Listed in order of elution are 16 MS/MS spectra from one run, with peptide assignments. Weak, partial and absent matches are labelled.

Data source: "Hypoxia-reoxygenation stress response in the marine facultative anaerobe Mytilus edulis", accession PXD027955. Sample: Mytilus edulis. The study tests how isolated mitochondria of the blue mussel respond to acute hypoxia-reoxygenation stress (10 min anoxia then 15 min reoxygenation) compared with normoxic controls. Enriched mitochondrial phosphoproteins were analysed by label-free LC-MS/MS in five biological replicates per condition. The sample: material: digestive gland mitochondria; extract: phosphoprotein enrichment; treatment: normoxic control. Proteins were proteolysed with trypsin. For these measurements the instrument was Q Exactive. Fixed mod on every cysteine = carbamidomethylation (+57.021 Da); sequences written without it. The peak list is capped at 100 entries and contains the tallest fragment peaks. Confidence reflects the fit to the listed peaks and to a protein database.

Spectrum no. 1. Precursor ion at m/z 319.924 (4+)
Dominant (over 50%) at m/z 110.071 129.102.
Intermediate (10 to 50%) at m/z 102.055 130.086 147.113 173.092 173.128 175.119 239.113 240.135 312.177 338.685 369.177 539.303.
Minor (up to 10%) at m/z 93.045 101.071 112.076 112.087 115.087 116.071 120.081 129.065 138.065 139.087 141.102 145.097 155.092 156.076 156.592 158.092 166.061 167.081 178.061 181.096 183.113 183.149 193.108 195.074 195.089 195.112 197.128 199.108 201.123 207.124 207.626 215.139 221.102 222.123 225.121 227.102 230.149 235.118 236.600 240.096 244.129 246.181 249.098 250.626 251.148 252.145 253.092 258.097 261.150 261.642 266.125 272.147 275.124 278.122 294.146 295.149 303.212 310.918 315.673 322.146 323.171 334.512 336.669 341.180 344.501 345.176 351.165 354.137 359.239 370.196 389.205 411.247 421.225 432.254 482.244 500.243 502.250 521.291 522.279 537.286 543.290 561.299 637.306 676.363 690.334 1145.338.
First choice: EKELTHQVHR [99%]
Mods: none
Monoisotopic mass: 1275.6684 Da
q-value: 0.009
Fragment annotation: 101.071 = immonium Q | 102.055 = a1 | 110.071 = immonium H | 112.087 = immonium R-NH3 | 156.592 = y2++ | 158.092 = y1-NH3 | 175.119 = y1 | 197.128 = int LT-H2O | 215.139 = int LT | 221.102 = int TH-H2O | 230.149 = a2 | 239.113 = int TH | 240.135 = b2-H2O | 261.642 = y4-NH3++ | 266.125 = int HQ | 295.149 = y2-NH3 | 312.177 = y2 | 338.685 = y5++ | 369.177 = b3-H2O | 389.205 = y6++ | 411.247 = y3 | 502.250 = int HQVH | 521.291 = y4-H2O | 522.279 = y4-NH3 | 539.303 = y4 | 676.363 = y5

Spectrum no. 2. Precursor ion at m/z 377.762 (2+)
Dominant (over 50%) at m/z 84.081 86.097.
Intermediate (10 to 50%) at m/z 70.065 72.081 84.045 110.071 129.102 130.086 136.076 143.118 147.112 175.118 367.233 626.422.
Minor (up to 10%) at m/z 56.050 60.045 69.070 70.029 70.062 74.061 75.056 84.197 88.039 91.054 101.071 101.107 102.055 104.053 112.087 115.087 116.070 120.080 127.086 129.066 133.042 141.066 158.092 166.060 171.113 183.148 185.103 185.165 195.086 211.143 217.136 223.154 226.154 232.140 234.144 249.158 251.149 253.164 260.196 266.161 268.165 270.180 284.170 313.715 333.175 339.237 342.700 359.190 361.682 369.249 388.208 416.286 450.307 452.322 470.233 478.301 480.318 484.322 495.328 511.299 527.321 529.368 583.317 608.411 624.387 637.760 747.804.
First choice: KPLGVIK [99%]
Mods: none
Monoisotopic mass: 753.5113 Da
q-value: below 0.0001
Fragment annotation: 70.065 = immonium P | 72.081 = immonium V | 84.081 = immonium K-NH3 | 86.097 = immonium L/I | 101.107 = a1 | 129.102 = y1-H2O | 130.086 = y1-NH3 | 147.112 = y1 | 226.154 = b2 | 260.196 = y2 | 268.165 = int PLG | 270.180 = int LGV | 313.715 = y6++ | 339.237 = b3 | 367.233 = int PLGV | 369.249 = p-NH3++ | 416.286 = y4 | 478.301 = b5-NH3 | 480.318 = int PLGVI | 495.328 = b5 | 529.368 = y5 | 608.411 = b6 | 626.422 = y6

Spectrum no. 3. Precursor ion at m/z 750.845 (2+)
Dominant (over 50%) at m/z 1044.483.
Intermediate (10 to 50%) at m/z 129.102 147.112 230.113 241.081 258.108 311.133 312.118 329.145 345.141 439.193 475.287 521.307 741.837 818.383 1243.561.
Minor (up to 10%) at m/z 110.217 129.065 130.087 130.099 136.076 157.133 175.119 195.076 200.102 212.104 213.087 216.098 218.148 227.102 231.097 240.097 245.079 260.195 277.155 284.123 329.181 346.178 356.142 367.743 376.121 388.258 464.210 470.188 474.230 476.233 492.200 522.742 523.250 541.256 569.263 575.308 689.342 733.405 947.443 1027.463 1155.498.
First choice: QEAQPEENVEEAK [99%]
Mods: none
Monoisotopic mass: 1499.6740 Da
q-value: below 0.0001
Fragment annotation: 129.102 = y1-H2O | 130.087 = y1-NH3 | 147.112 = y1 | 200.102 = int AQ | 218.148 = y2 | 227.102 = int PE | 230.113 = a2 | 240.097 = b2-H2O | 241.081 = b2-NH3 | 258.108 = b2 | 311.133 = b3-H2O | 312.118 = b3-NH3 | 329.145 = b3 | 329.181 = y3-H2O | 356.142 = int PEE | 439.193 = b4-H2O | 470.188 = int PEEN | 476.233 = y4 | 522.742 = y9++ | 575.308 = y5 | 689.342 = y6 | 741.837 = p-H2O++ | 818.383 = y7 | 947.443 = y8 | 1027.463 = y9-NH3 | 1044.483 = y9 | 1155.498 = y10-NH3 | 1243.561 = y11

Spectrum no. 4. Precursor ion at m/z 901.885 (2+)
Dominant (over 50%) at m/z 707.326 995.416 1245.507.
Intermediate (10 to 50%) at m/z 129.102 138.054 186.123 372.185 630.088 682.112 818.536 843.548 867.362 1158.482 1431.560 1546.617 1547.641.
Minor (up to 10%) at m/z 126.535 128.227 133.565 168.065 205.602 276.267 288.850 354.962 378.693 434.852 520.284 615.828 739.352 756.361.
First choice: AGKDGESYGACPFCQR [90%]
Mods: only the fixed ones
Monoisotopic mass: 1801.7512 Da
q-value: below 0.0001
Fragment annotation: 186.123 = int GK | 372.185 = b4 | 707.326 = y5 | 867.362 = y6 | 995.416 = y8 | 1158.482 = y9 | 1245.507 = y10 | 1431.560 = y12 | 1546.617 = y13

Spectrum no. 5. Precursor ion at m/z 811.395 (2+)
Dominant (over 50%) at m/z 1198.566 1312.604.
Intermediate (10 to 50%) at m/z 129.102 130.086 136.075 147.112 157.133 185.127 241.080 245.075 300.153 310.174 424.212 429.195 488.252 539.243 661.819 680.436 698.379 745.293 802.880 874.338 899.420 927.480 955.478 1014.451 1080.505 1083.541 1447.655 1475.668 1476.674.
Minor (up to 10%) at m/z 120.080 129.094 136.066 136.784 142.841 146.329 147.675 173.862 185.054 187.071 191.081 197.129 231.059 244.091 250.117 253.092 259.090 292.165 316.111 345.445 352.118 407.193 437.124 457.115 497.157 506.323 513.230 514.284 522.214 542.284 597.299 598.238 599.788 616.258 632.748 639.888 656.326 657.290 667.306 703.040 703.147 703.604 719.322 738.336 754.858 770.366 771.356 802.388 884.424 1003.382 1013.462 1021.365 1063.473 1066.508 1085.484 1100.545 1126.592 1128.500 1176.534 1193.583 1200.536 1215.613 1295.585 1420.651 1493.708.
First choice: LADELRQEQDNYK [99%]
Mods: none
Monoisotopic mass: 1620.7744 Da
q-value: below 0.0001
Fragment annotation: 129.102 = y1-H2O | 130.086 = y1-NH3 | 136.075 = immonium Y | 147.112 = y1 | 157.133 = a2 | 185.127 = b2 | 187.071 = int AD | 244.091 = int QD | 245.075 = int DE | 292.165 = y2-H2O | 300.153 = b3 | 310.174 = y2 | 316.111 = int ADE | 407.193 = y3-NH3 | 424.212 = y3 | 429.195 = b4 | 514.284 = a5 | 522.214 = y4-NH3 | 539.243 = y4 | 542.284 = b5 | 597.299 = y9++ | 599.788 = b10++ | 661.819 = y10++ | 667.306 = y5 | 698.379 = b6 | 719.322 = y11++ | 738.336 = b12++ | 754.858 = y12++ | 802.388 = p-H2O++ | 802.880 = p-NH3++ | 927.480 = a8 | 955.478 = b8 | 1063.473 = y8-NH3 | 1066.508 = b9-NH3 | 1080.505 = y8 | 1083.541 = b9 | 1193.583 = y9 | 1198.566 = b10 | 1295.585 = b11-NH3 | 1312.604 = b11 | 1475.668 = b12 | 1476.674 = b12 iso1

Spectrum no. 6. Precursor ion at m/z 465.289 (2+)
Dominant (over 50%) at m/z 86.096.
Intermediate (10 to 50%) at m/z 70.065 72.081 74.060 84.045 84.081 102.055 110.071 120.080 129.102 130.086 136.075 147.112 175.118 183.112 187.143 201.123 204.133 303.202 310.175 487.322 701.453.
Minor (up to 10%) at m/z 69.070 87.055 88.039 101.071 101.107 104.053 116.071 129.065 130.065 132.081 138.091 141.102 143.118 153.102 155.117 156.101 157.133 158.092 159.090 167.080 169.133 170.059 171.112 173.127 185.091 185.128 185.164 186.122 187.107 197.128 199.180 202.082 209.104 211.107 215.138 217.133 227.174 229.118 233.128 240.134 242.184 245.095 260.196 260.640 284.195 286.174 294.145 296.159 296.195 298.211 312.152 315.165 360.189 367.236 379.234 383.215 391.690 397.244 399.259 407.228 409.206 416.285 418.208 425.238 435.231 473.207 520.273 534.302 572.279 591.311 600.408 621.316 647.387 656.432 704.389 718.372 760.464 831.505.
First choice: EVTIALVGK [99%]
Mods: none
Monoisotopic mass: 928.5593 Da
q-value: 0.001
Fragment annotation: 72.081 = immonium V | 74.060 = immonium T | 84.045 = immonium E-H2O | 84.081 = immonium K-NH3 | 86.096 = immonium L/I | 101.107 = immonium K | 102.055 = a1 | 129.102 = y1-H2O | 130.086 = y1-NH3 | 147.112 = y1 | 157.133 = int IA-CO | 185.128 = int IA | 186.122 = y2-H2O | 187.107 = y2-NH3 | 187.143 = int TI-CO | 197.128 = int TI-H2O | 201.123 = a2 | 204.133 = y2 | 211.107 = b2-H2O | 215.138 = int TI | 229.118 = b2 | 284.195 = int ALV | 286.174 = y3-NH3 | 298.211 = int IAL | 303.202 = y3 | 312.152 = b3-H2O | 399.259 = y4-NH3 | 416.285 = y4 | 425.238 = b4-H2O | 487.322 = y5 | 600.408 = y6 | 701.453 = y7

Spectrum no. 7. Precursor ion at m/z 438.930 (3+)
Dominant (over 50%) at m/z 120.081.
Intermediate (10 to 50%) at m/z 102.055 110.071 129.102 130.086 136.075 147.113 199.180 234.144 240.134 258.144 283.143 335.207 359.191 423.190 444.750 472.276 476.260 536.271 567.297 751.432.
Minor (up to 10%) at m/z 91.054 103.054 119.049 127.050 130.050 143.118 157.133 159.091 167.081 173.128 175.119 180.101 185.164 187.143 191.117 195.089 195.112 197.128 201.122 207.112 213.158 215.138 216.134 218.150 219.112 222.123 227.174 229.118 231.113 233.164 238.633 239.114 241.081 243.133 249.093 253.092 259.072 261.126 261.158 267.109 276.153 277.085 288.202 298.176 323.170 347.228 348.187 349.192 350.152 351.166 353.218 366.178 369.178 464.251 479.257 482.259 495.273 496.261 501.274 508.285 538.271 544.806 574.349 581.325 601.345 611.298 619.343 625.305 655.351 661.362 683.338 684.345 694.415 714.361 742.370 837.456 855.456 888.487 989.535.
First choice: ILVTHGISFLSK [99%]
Mods: none
Monoisotopic mass: 1313.7707 Da
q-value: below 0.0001
Fragment annotation: 110.071 = immonium H | 120.081 = immonium F | 129.102 = y1-H2O | 130.086 = y1-NH3 | 147.113 = y1 | 199.180 = a2 | 216.134 = y2-H2O | 227.174 = b2 | 234.144 = y2 | 240.134 = int GIS-H2O | 258.144 = int GIS | 347.228 = y3 | 444.750 = y8++ | 495.273 = y9++ | 544.806 = y10++ | 581.325 = y5 | 601.345 = y11++ | 694.415 = y6 | 751.432 = y7 | 888.487 = y8 | 989.535 = y9

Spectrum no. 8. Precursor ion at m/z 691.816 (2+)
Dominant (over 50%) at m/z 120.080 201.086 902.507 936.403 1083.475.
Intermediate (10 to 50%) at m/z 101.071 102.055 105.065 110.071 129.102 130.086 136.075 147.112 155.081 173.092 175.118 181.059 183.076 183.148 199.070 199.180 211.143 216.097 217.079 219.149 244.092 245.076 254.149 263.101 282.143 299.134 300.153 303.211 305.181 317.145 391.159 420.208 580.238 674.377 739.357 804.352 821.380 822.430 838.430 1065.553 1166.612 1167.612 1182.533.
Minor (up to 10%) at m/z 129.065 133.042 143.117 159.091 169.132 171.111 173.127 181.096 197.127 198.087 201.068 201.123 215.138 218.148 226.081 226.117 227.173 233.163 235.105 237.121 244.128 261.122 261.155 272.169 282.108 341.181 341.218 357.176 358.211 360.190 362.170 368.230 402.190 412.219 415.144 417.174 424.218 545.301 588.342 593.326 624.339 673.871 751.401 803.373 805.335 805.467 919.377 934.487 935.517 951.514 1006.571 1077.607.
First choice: EAVFDQLCDSAK [99%]
Mods: only the fixed ones
Monoisotopic mass: 1381.6184 Da
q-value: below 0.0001
Fragment annotation: 101.071 = immonium Q | 102.055 = a1 | 120.080 = immonium F | 129.102 = y1-H2O | 130.086 = y1-NH3 | 133.042 = immonium C(cam) | 143.117 = int AV-CO | 147.112 = y1 | 171.111 = int AV | 173.092 = a2 | 183.076 = b2-H2O | 201.086 = b2 | 201.123 = y2-NH3 | 216.097 = int DQ-CO | 218.148 = y2 | 235.105 = int FD-CO | 244.092 = int DQ | 263.101 = int FD | 282.143 = b3-H2O | 300.153 = b3 | 305.181 = y3 | 357.176 = int DQL | 362.170 = int VFD | 391.159 = int FDQ | 402.190 = y7-H2O++ | 420.208 = y4 | 580.238 = y5 | 803.373 = y7-H2O | 804.352 = y7-NH3 | 821.380 = y7 | 919.377 = y8-NH3 | 936.403 = y8 | 1083.475 = y9 | 1182.533 = y10

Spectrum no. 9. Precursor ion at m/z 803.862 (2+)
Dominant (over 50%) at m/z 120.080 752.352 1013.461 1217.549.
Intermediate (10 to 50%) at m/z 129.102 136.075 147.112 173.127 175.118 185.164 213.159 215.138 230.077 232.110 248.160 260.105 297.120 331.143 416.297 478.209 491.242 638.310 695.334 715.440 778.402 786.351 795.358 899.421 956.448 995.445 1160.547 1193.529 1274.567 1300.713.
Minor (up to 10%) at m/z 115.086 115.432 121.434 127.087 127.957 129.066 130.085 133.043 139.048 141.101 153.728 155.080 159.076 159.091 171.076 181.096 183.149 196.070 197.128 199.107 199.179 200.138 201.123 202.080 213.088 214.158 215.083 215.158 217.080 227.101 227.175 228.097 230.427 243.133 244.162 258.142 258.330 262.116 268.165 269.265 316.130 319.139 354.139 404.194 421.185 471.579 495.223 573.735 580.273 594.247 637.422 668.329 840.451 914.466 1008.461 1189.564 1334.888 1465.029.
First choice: GSSTGGFGGFGGFGGETK [99%]
Mods: none
Monoisotopic mass: 1605.7059 Da
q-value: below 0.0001
Fragment annotation: 120.080 = immonium F | 129.102 = y1-H2O | 130.085 = y1-NH3 | 147.112 = y1 | 159.076 = int TG | 248.160 = y2 | 262.116 = int GGF | 319.139 = int GGFG | 491.242 = y5 | 594.247 = b7 | 638.310 = y6 | 695.334 = y7 | 752.352 = y8 | 899.421 = y9 | 956.448 = y10 | 995.445 = y11-H2O | 1013.461 = y11 | 1217.549 = y13 | 1274.567 = y14

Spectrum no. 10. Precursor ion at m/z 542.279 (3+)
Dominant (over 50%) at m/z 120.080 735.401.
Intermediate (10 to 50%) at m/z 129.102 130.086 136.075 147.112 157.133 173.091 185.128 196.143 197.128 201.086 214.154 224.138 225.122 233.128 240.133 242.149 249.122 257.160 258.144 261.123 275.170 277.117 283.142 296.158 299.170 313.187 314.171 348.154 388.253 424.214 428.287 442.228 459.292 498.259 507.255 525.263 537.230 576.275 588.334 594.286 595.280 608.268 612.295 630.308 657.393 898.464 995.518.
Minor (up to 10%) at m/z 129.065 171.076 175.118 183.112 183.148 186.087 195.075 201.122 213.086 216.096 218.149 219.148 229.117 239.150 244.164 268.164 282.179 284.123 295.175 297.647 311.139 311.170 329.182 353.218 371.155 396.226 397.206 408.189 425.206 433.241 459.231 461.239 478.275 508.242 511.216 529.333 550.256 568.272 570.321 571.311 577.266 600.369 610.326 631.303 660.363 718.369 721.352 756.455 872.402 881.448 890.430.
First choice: QLAETSPYFEALQK [99%]
Mods: none
Monoisotopic mass: 1623.8144 Da
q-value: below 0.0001
Fragment annotation: 120.080 = immonium F | 129.102 = y1-H2O | 130.086 = y1-NH3 | 136.075 = immonium Y | 147.112 = y1 | 157.133 = int LA-CO | 173.091 = int AE-CO | 185.128 = int LA | 201.086 = int AE | 214.154 = a2 | 224.138 = b2-H2O | 225.122 = b2-NH3 | 233.128 = int PY-CO | 242.149 = b2 | 249.122 = int FE-CO | 257.160 = y2-H2O | 258.144 = y2-NH3 | 261.123 = int PY | 275.170 = y2 | 277.117 = int FE | 283.142 = int YF-CO | 295.175 = b3-H2O | 296.158 = b3-NH3 | 311.139 = int YF | 313.187 = b3 | 314.171 = int LAE | 348.154 = int SPY | 388.253 = y3 | 408.189 = int PYF | 424.214 = b4-H2O | 425.206 = b4-NH3 | 442.228 = b4 | 459.292 = y4 | 461.239 = int FEAL | 498.259 = y8++ | 511.216 = int YFEA | 525.263 = b5-H2O | 537.230 = int PYFE | 570.321 = y5-H2O | 571.311 = y5-NH3 | 588.334 = y5 | 608.268 = int PYFEA | 612.295 = b6-H2O | 630.308 = b6 | 718.369 = y6-NH3 | 721.352 = int PYFEAL | 735.401 = y6 | 890.430 = b8 | 898.464 = y7 | 995.518 = y8

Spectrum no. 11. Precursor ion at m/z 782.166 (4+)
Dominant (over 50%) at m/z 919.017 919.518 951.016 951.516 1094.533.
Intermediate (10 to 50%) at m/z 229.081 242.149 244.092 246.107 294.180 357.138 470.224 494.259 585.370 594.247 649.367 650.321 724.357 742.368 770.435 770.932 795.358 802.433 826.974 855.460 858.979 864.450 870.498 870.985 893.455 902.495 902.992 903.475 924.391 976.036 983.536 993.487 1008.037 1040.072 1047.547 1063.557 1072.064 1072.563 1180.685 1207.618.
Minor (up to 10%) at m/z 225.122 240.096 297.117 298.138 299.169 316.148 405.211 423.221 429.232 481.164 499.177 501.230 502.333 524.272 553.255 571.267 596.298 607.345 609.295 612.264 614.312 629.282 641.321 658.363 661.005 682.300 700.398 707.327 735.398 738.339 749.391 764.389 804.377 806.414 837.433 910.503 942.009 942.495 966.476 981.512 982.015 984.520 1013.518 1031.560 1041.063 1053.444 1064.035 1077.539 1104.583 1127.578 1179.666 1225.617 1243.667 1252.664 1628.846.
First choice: LQGQDSLLQQNPSLGFRPVPSVDM[+15.9949]TLIR [99%]
Mods: oxidation on M24
Monoisotopic mass: 3124.6339 Da
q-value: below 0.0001
Fragment annotation: 225.122 = b2-NH3 | 242.149 = b2 | 294.180 = int PVP | 298.138 = int DSL-H2O | 299.169 = b3 | 316.148 = int DSL | 405.211 = int SLGF | 429.232 = int DSLL | 502.333 = y4 | 524.272 = y9++ | 585.370 = y5-CH4SO | 612.264 = b6-NH3 | 629.282 = b6 | 649.367 = y5 | 658.363 = int PSLGFR | 700.398 = y12++ | 724.357 = b7-H2O | 742.368 = b7 | 764.389 = y6 | 770.435 = y14-CH4SO++ | 770.932 = y14-CH4SO++ iso1 | 802.433 = y14++ | 826.974 = y15-CH4SO++ | 837.433 = b8-H2O | 855.460 = b8 | 858.979 = y15++ | 902.495 = y16++ | 902.992 = y16++ iso1 | 919.017 = y17-CH4SO++ | 919.518 = y17-CH4SO++ iso1 | 942.009 = b17++ | 942.495 = y17-NH3++ | 951.016 = y17++ | 951.516 = y17++ iso1 | 966.476 = b9-NH3 | 976.036 = y18-CH4SO++ | 981.512 = b18-H2O++ | 982.015 = b18-NH3++ | 1008.037 = y18++ | 1040.072 = b19++ | 1047.547 = y9 | 1063.557 = y19-NH3++ | 1072.064 = y19++ | 1072.563 = y19++ iso1 | 1094.533 = b10-NH3 | 1127.578 = y20-NH3++ | 1179.666 = y11-CH4SO | 1207.618 = b11-H2O | 1225.617 = b11 | 1243.667 = y11

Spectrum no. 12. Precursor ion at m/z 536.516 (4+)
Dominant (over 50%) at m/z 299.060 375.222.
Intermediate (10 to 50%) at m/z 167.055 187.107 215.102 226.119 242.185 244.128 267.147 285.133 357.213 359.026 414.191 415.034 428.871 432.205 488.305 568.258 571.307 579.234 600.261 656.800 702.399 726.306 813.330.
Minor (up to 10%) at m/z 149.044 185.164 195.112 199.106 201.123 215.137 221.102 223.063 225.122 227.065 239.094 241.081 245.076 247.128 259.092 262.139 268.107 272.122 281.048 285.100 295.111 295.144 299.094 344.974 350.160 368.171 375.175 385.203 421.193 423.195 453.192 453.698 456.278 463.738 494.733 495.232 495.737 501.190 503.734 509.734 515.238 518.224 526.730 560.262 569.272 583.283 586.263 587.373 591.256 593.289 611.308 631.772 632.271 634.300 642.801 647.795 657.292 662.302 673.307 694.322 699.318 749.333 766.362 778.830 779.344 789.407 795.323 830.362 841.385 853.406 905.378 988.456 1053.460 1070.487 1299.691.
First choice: FFHM[+15.9949]FSKEELEDVIKDI [99%]
Mods: oxidation on M4
Monoisotopic mass: 2142.0343 Da
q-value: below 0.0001
Fragment annotation: 247.128 = y2 | 267.147 = a2 | 295.144 = b2 | 357.213 = y3-H2O | 375.222 = y3 | 414.191 = b3-H2O | 432.205 = b3 | 456.278 = int DVIK | 488.305 = y4 | 515.238 = b4-CH4SO | 526.730 = b8-H2O++ | 579.234 = b4 | 587.373 = y5 | 591.256 = b9-H2O++ | 593.289 = y10-NH3++ | 600.261 = b9++ | 647.795 = b10-H2O++ | 656.800 = b10++ | 662.302 = b5-CH4SO | 702.399 = y6 | 726.306 = b5 | 749.333 = b6-CH4SO | 778.830 = b12++ | 795.323 = b6-H2O | 813.330 = b6 | 1053.460 = b8-NH3 | 1070.487 = b8

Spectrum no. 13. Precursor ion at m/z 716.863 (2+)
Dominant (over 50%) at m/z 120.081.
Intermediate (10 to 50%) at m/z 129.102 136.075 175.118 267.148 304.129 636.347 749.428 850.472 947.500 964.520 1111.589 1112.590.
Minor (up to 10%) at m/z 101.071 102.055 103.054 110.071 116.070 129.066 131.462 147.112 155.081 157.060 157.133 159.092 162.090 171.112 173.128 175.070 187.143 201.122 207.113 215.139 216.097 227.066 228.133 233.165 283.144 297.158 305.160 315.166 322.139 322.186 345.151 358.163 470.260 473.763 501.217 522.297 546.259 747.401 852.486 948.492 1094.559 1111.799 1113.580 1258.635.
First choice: SSFFNTINSIFR [35%] or SSFFNTLNSLFR [30%] or SSFFNTLNSIFR [30%]
Fragment annotation, taking the likeliest candidate: 120.081 = immonium F | 157.060 = b2-H2O | 173.128 = int SI-CO | 175.070 = b2 | 175.118 = y1 | 187.143 = int TI-CO | 201.122 = int SI | 215.139 = int TI | 216.097 = int NT | 228.133 = int IN | 304.129 = b3-H2O | 305.160 = y2-NH3 | 315.166 = int INS | 322.139 = b3 | 322.186 = y2 | 473.763 = y8-H2O++ | 522.297 = y4 | 636.347 = y5 | 749.428 = y6 | 850.472 = y7 | 947.500 = y8-NH3 | 964.520 = y8 | 1094.559 = y9-NH3 | 1111.589 = y9 | 1112.590 = y9 iso1

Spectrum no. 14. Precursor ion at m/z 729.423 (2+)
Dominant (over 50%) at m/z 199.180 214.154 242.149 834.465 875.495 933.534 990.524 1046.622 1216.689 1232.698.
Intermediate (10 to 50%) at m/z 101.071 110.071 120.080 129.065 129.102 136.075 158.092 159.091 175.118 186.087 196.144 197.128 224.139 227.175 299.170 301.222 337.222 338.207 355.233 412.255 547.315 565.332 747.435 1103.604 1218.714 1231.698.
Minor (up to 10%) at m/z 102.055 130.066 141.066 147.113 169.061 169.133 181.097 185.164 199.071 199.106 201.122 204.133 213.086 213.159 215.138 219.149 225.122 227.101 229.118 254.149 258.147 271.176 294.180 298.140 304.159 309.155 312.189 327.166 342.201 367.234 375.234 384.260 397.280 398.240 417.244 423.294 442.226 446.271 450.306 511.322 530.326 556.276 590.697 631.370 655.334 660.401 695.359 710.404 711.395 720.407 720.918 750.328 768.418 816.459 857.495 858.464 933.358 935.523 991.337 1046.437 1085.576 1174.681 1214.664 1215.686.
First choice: QILIDFPTLIER [99%]
Mods: none
Monoisotopic mass: 1456.8290 Da
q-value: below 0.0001
Fragment annotation: 101.071 = a1 | 102.055 = immonium E | 120.080 = immonium F | 158.092 = y1-NH3 | 175.118 = y1 | 181.097 = int PT-H2O | 197.128 = int TL-H2O | 199.106 = int PT | 199.180 = int IL-CO | 201.122 = int ID-CO | 214.154 = a2 | 215.138 = int TL | 224.139 = b2-H2O | 225.122 = b2-NH3 | 227.175 = int IL | 229.118 = int ID | 242.149 = b2 | 294.180 = int PTL-H2O | 304.159 = y2 | 312.189 = int PTL | 337.222 = b3-H2O | 338.207 = b3-NH3 | 342.201 = int LID | 355.233 = b3 | 417.244 = y3 | 450.306 = b4-H2O | 530.326 = y4 | 565.332 = b5-H2O | 631.370 = y5 | 711.395 = y6-NH3 | 720.407 = p-H2O++ | 858.464 = y7-NH3 | 875.495 = y7 | 990.524 = y8 | 1103.604 = y9 | 1216.689 = y10

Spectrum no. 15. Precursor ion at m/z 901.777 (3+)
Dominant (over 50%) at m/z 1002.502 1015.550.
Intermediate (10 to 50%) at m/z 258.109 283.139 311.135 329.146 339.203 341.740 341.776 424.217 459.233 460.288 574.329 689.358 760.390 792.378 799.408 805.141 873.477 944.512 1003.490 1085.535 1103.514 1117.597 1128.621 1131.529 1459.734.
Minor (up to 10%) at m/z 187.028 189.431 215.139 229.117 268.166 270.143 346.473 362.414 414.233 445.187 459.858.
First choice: EGAAINQSLSCLGNCIAALADNAGGKK [90%]
Mods: only the fixed ones
Monoisotopic mass: 2702.3116 Da
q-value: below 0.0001
Fragment annotation: 258.109 = b3 | 311.135 = b4-H2O | 329.146 = b4 | 424.217 = b5-H2O | 445.187 = int CLGN | 460.288 = y5 | 574.329 = y6 | 689.358 = y7 | 760.390 = y8 | 873.477 = y9 | 944.512 = y10 | 1015.550 = y11 | 1128.621 = y12 | 1459.734 = y15

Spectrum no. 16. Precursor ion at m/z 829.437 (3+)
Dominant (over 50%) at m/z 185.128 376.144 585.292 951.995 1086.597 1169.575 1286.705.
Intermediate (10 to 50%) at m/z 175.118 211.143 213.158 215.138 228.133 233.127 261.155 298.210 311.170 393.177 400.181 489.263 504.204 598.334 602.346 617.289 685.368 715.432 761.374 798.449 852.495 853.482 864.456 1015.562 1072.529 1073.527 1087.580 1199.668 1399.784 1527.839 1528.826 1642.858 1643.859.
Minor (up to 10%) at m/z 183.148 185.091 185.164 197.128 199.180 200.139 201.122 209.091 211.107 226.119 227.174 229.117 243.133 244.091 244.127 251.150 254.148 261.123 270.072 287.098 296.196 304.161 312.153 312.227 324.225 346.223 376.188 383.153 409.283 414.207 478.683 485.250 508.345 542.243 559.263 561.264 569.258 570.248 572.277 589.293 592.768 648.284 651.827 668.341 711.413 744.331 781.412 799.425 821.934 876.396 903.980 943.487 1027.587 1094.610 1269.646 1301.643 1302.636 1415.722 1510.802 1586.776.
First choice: ALLNGDPYDQLSIAYHLILDNK [99%]
Mods: none
Monoisotopic mass: 2485.2853 Da
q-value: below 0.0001
Fragment annotation: 185.128 = b2 | 244.127 = y2-NH3 | 261.155 = y2 | 287.098 = int NGD | 298.210 = b3 | 376.188 = y3 | 400.181 = int LNGD | 414.207 = int YHL | 485.250 = int IAYH | 489.263 = y4 | 504.204 = int PYDQ | 602.346 = y5 | 617.289 = int PYDQL | 715.432 = y6 | 821.934 = y14++ | 852.495 = y7 | 943.487 = y16-NH3++ | 951.995 = y16++ | 1015.562 = y8 | 1086.597 = y9 | 1199.668 = y10 | 1286.705 = y11 | 1399.784 = y12 | 1510.802 = y13-NH3 | 1527.839 = y13 | 1642.858 = y14